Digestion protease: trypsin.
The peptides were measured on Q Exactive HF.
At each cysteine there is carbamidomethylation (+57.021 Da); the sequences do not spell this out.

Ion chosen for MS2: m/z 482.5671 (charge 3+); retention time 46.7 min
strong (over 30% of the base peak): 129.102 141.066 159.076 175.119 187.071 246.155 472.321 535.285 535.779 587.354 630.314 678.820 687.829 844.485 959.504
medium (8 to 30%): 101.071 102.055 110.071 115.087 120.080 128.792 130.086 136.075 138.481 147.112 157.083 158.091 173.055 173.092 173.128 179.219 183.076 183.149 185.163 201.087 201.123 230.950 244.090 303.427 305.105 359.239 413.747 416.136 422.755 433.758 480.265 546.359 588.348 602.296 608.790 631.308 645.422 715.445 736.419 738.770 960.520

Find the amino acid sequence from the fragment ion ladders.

Charge 3+ and m/z 482.5671 put the neutral mass of the precursor at 1444.679 Da.

y-ion series, C-terminus onward, starting at 19.018 (water plus a proton):
y1 175.119: +156.101 = R
y2 246.155: +71.036 = A
y3 359.239: +113.084 = L/I
y4 472.321: +113.082 = L/I
y5 587.354: +115.033 = D
y6 715.445: +128.091 = K
y7 844.485: +129.040 = E
y8 959.504: +115.019 = D
MH+ minus the last y ion: 486.18 = a gap, left open

Series: b; read from: N-terminus; start: a proton (1.007):
b 187.071: +186.064 = a gap consistent with W, or A + D, or E + G
b 244.090: +57.019 = G

Across the two ladders, b 244.090 to the complement of y 959.504: 243.10 = a gap consistent with D + Q, or E + N, or G + W

Sequence with mass gaps: <186.064>G<243.10>DEKDLLAR. L stands for leucine or isoleucine, which have the same mass.

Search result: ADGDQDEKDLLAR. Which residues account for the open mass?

AD weighs 186.064, for the gap of 186.064.
DQ weighs 243.086, for the gap of 243.10.
Peptide mass: 1444.679 Da (calculated).

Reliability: 0.99
Interpreted peaks: 101.071: immonium Q | 102.055: immonium E | 158.091: y1-NH3 | 159.076: a2 | 173.055: DG internal | 175.119: y1 | 187.071: b2 | 244.090: b3 | 246.155: y2 | 359.239: y3 | 413.747: y7-H2O 2+ | 422.755: y7 2+ | 472.321: y4 | 480.265: y8 2+ | 535.285: y9-H2O 2+ | 535.779: y9-NH3 2+ | 587.354: y5 | 630.314: y11 2+ | 678.820: y12-H2O 2+ | 687.829: y12 2+ | 715.445: y6 | 844.485: y7 | 959.504: y8